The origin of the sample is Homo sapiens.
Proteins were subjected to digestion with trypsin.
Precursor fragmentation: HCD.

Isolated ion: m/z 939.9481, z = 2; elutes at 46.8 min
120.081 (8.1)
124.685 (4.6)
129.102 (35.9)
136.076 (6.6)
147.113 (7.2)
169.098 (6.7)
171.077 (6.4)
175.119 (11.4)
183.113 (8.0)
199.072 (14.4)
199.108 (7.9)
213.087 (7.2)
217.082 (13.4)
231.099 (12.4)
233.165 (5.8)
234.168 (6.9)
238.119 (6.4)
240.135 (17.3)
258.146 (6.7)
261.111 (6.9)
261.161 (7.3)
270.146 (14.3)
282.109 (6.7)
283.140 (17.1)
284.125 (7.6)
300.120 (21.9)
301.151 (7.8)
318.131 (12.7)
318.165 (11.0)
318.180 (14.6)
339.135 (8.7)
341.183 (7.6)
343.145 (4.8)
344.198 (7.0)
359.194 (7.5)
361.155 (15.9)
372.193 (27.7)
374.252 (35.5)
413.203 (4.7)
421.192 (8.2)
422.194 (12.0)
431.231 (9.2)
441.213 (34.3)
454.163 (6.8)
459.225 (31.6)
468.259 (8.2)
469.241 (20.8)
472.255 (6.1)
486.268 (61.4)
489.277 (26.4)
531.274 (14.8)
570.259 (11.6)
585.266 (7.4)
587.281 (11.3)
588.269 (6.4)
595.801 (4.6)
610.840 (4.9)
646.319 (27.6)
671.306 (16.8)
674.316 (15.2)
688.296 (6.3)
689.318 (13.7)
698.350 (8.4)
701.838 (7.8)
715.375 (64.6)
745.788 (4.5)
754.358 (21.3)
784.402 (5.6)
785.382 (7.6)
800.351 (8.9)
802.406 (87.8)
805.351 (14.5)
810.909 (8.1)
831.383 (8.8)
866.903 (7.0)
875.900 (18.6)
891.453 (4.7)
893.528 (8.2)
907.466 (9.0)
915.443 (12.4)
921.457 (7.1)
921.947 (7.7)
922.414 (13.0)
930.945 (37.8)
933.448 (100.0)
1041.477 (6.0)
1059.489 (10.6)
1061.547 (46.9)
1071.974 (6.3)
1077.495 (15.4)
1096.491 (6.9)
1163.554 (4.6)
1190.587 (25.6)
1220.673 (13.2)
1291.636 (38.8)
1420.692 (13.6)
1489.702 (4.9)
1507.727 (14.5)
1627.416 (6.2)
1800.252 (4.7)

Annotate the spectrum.
933.448 [y(8)], 802.406 [y(7)], 715.375 [y(6)], 1061.547 [y(9)], 1291.636 [y(11)], 930.945 [precursor-H2O++], 129.102 [y(1)-H2O], 374.252 [y(3)], 441.213 [b(4)-H2O], 459.225 [b(4)], 372.193 [b(3)], 646.319 [y(11)++], 489.277 [y(4)], 1190.587 [y(10)], 300.120 [int SET-H2O], 754.358 [y(13)++], 240.135 [int EK-H2O], 671.306 [b(6)-H2O], 1077.495 [b(9)], 531.274 [y(9)++], 1507.727 [y(13)], 199.072 [int SE-H2O], 689.318 [b(6)], 1420.692 [y(12)], 217.082 [int SE], 318.131 [int SET], 915.443 [y(8)-H2O], 231.099 [int ET], 570.259 [b(5)-H2O], 587.281 [y(10)-NH3++], 1059.489 [b(9)-H2O], 431.231 [a(4)], 800.351 [b(7)-H2O], 831.383 [b(14)++], 698.350 [y(6)-NH3], 120.081 [Imm-F], 810.909 [y(14)++], 701.838 [y(12)-H2O++], 785.382 [y(7)-NH3], 341.183 [int TEK-H2O], 359.194 [int TEK], 261.161 [int FL], 147.113 [y(1)], 213.087 [int ET-H2O], 344.198 [a(3)], 866.903 [b(15)++], 258.146 [int EK], 588.269 [b(5)], 472.255 [y(4)-NH3], 233.165 [int FL-CO], 784.402 [y(7)-H2O], 1489.702 [y(13)-H2O], 595.801 [y(10)++]

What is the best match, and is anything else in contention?
[Gln->pyro-Glu]-QFLSETEKMSPEDRAK
Est. probability: 0.99

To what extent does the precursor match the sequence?
Error -0.7 ppm vs. calculated m/z 939.9487.

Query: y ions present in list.
y1, y3, y4, y6, y7, y8, y9, y10, y11, y12, y13 and y14.

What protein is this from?
Ubiquitin carboxyl-terminal hydrolase isozyme L1 (UCHL1, P09936), residues 116 to 131.

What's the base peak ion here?
mz=933.448; ion=y(8); description=the last 8 residues (MSPEDRAK), charge 1+